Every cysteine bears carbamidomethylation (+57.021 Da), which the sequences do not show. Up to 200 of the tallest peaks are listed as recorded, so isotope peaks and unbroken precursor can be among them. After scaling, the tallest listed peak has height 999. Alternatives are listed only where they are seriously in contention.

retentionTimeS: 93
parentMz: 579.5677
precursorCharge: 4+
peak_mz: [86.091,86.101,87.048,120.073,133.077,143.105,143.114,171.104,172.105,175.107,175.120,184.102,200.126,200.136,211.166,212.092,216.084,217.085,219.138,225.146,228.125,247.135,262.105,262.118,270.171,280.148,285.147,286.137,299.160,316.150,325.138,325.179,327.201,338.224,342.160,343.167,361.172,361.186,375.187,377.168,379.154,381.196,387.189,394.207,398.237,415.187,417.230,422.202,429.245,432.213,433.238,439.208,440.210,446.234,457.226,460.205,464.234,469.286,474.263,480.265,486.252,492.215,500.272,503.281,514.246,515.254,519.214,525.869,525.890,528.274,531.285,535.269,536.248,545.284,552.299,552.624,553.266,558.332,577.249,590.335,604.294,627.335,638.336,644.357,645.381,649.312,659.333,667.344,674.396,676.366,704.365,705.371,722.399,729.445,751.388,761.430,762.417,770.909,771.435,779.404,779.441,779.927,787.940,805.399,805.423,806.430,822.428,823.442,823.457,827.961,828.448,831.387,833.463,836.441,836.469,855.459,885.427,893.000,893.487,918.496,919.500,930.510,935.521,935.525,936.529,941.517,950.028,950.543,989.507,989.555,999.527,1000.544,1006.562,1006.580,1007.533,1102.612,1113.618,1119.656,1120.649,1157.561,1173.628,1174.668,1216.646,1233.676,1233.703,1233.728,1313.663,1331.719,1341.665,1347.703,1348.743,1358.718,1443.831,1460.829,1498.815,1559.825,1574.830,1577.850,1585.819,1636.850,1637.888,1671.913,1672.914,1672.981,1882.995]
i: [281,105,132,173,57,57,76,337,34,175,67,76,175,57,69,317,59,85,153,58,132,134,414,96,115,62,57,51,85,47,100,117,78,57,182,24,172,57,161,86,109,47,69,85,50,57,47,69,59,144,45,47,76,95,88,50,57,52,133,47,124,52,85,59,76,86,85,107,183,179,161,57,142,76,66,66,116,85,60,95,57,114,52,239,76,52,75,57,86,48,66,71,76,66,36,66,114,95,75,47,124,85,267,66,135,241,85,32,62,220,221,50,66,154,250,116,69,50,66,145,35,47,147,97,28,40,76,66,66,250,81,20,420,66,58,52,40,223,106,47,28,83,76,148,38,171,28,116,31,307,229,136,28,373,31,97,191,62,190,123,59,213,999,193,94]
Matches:
#1 VAVFNLPNLNNLAITNYIRR (prob. 0.50)
#2 VAVFNLPNLNNLAITNYLRR (prob. 0.50)
The sequence fits with Ile and with Leu.
Observed mass: 2314.242 Da
Marked peaks under the best match: y1 175.120 | y7 935.525 | y8 1006.562 | y9 1119.656 | y10 1233.728 | y12 1460.829 | y13++ 787.940 | y14 1671.913 | y14++ 836.469 | y15++ 893.000 | y16++ 950.028 | b5 531.285 | b8 855.459 | y4-NH3 590.335 | y6-NH3 805.423 | y7-NH3 918.496 | y8-NH3 989.555 | y9-NH3 1102.612 | y12-NH3++ 722.399 | y13-NH3++ 779.441 | y14-NH3++ 827.961 | y16-NH3++ 941.517 | b6-NH3 627.335 | b9-H2O 950.543 | b15-NH3 1577.850 | internal VFN 361.186 | y7-NH3 13C 919.500 | y7 13C 936.529

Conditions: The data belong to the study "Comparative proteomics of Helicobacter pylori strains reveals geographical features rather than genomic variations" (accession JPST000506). Sample conditions: organism: Helicobacter pylori. Protease used: trypsin.